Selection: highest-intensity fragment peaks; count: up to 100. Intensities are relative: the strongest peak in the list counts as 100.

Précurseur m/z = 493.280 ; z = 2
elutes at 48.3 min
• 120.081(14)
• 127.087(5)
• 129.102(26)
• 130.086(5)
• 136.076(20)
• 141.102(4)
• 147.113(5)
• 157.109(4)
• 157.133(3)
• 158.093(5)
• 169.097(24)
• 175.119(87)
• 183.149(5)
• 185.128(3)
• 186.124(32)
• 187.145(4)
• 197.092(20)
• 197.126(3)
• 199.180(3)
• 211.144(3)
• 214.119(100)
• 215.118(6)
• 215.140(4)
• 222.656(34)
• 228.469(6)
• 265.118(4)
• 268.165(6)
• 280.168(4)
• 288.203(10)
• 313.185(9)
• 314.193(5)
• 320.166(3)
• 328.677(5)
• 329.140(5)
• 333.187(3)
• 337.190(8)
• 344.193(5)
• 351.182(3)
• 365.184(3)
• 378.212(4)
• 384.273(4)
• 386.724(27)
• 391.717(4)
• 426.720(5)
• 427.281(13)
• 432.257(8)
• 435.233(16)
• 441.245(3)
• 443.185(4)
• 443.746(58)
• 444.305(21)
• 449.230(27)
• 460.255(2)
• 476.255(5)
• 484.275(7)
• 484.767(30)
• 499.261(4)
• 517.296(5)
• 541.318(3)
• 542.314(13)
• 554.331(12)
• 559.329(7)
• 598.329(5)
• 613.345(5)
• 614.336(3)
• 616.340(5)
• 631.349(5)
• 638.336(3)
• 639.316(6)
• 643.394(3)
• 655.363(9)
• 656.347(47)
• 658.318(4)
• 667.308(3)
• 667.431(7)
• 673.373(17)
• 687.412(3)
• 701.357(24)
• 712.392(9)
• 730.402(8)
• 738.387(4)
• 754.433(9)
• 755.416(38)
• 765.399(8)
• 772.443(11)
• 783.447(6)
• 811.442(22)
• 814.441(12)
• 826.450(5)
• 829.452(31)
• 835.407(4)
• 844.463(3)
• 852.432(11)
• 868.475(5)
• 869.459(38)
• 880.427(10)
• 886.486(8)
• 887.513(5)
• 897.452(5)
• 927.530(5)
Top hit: VNVNDLRR
Estimated probability: 0.99
Formula: C40H72N16O13
Monoisotopic mass: 984.5465 Da
Explained intensity: 58%
Cleavages seen: 6 of 7
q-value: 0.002
Organism: Homo sapiens
Observed mass: 984.545 Da
Peptide ends: one end was not made by the enzyme
Assigned peaks: 175.12 (y1), 444.31 (y3), 559.33 (y4), 280.17 (y4^2), 673.37 (y5), 337.19 (y5^2), 772.44 (y6), 386.72 (y6^2), 886.49 (y7), 443.75 (y7^2), 214.12 (b2), 313.19 (b3), 811.44 (b7), 157.11 (y1-H2O), 158.09 (y1-NH3), 314.19 (y2-NH3), 427.28 (y3-NH3), 541.32 (y4-H2O), 655.36 (y5-H2O), 656.35 (y5-NH3), 328.68 (y5-NH3^2), 754.43 (y6-H2O), 755.42 (y6-NH3), 378.21 (y6-NH3^2), 868.48 (y7-H2O), 869.46 (y7-NH3), 435.23 (y7-NH3^2), 197.09 (b2-NH3), 186.12 (a2), 783.45 (a7), 484.28 (p-H2O^2), 484.77 (p-NH3^2), 443.19 (int NVND), 499.26 (int NDLR)

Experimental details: The sample under study is from Homo sapiens. The sample: strain: HEK-293T; material: nuclear extract; extract: mNeonGreen-Trap immunoprecipitation. The protease used was trypsin. Mass spectrometer: Orbitrap Exploris 480. Fragmentation method: HCD.